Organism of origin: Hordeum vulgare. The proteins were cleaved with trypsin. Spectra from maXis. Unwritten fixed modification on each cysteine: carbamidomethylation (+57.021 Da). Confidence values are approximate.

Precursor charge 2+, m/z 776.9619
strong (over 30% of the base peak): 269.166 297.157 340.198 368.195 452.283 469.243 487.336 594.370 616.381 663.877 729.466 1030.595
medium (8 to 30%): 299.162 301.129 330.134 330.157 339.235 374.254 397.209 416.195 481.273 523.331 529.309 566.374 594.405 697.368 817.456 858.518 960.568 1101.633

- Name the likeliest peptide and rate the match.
  IIPGAAATEIELAKR, 99%

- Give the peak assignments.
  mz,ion
297.157,PGAA internal
368.195,PGAAA internal
374.254,y3
469.243,PGAAAT internal
487.336,y4
523.331,b6
594.370,b7
616.381,y5
663.877,y13^2
729.466,y6
858.518,y7
1030.595,y9
1101.633,y10